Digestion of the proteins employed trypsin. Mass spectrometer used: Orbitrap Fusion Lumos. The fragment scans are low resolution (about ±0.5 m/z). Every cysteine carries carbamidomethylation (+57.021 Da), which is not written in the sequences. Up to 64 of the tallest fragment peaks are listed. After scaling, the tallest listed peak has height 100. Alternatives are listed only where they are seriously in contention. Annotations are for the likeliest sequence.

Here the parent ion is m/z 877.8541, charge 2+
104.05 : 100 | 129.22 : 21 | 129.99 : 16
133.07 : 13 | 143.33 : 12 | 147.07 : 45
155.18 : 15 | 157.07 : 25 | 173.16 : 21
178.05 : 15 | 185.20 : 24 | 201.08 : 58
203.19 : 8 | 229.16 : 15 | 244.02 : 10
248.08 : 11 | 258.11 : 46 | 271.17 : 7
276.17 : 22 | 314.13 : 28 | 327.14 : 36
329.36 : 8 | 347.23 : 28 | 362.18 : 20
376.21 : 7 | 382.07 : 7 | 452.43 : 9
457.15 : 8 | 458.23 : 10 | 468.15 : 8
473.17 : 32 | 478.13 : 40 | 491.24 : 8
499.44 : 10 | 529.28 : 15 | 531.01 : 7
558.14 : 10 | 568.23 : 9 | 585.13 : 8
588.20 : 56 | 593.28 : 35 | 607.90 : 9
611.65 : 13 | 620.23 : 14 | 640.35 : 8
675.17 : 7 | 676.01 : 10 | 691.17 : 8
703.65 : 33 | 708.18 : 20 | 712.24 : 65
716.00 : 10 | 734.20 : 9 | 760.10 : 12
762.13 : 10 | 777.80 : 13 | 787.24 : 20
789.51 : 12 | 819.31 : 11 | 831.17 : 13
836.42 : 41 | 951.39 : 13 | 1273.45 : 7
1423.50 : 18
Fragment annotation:
imm. M 104.05
y1 147.07
a2 173.16
b2 201.08
y2-H2O 258.11
y2 276.17
b3-H2O 314.13
y3 347.23
y4 478.13
y9-H2O²⁺ 531.01
y5 593.28
y10²⁺ 620.23
b6 676.01
y6-NH3 691.17
y6 708.18
y12²⁺ 712.24
y13²⁺ 777.80
b7-NH3 787.24
y7-NH3 819.31
y7 836.42
y8 951.39
y12 1423.50
Possible peptides:
1. ISMPSCQDQDDMAEK | almost certain
Mods: only the fixed ones
Formula: C68H111N19O29S3
Precursor error: -1.2 ppm
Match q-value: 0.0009
Precursor neutral mass: 1753.694 Da